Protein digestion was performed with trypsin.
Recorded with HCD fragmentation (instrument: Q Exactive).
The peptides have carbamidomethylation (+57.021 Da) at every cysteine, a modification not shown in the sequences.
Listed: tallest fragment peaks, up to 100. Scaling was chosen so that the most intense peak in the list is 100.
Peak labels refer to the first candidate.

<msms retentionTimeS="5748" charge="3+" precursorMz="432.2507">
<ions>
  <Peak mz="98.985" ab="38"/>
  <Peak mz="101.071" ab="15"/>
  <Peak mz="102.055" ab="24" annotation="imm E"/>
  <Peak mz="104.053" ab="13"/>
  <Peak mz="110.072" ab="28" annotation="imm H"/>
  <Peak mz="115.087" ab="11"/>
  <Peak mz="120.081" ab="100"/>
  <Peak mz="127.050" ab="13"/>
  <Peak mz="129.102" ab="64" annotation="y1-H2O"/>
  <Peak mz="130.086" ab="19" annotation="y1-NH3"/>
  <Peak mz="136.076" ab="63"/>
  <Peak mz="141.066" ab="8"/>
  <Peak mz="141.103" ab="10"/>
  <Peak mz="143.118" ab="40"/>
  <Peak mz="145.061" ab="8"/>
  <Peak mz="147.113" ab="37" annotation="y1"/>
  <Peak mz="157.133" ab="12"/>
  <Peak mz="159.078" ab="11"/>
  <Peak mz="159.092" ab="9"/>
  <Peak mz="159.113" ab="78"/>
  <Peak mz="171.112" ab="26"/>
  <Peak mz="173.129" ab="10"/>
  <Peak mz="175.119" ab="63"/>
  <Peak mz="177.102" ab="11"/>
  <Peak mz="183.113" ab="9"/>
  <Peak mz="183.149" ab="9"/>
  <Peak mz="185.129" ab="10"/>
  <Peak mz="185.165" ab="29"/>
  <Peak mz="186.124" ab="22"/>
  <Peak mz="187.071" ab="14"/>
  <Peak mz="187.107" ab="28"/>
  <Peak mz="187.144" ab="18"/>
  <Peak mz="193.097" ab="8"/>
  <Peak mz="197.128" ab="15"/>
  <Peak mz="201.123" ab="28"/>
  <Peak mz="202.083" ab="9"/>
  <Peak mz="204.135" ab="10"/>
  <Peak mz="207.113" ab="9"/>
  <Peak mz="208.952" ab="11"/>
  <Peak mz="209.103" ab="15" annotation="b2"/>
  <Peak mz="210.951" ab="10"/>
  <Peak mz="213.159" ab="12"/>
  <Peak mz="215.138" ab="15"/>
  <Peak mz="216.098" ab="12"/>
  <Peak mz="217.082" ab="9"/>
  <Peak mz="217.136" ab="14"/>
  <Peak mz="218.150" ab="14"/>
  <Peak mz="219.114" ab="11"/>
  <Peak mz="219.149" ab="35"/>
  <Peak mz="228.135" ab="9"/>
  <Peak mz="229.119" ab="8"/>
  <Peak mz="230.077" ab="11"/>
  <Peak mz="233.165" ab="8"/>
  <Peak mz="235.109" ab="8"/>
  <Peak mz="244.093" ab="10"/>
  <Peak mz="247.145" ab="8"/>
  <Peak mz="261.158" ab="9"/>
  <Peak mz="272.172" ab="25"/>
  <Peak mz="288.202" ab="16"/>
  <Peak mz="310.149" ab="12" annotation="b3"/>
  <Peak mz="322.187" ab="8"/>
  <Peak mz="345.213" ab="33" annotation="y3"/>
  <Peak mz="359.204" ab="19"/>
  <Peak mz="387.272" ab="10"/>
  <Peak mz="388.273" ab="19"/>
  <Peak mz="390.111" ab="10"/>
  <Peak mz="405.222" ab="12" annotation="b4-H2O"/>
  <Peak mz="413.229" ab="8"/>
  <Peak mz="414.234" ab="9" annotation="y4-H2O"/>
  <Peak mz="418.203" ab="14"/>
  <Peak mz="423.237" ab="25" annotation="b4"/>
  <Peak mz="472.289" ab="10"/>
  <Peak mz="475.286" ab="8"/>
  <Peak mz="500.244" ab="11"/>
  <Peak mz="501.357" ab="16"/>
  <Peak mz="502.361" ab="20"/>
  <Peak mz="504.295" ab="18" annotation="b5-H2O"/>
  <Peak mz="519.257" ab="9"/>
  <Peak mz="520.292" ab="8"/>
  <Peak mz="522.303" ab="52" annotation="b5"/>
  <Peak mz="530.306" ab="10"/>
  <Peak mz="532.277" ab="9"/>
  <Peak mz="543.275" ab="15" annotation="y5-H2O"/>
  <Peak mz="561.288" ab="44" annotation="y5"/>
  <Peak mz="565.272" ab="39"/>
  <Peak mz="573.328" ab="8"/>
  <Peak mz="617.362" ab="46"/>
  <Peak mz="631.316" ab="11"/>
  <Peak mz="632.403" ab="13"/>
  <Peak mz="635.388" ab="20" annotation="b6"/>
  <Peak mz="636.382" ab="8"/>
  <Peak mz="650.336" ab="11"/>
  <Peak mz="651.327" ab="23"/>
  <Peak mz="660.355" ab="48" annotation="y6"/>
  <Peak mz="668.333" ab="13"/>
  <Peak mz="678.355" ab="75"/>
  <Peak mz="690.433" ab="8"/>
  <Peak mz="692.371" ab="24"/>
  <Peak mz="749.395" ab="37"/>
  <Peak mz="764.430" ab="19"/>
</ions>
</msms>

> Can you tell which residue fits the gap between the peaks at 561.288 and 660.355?
A residue mass of 99.068, that of valine (V), matches the observed gap of 99.067.

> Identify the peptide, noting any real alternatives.
AHTLVIVESPTK
Probability: 99%
Other candidates: none

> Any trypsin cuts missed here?
No missed sites.

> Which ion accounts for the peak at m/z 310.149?
Ion: b3. m/z: 310.149. Corresponds to the first 3 residues (AHT), charge 1+.

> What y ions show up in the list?
y1, y3, y5 and y6.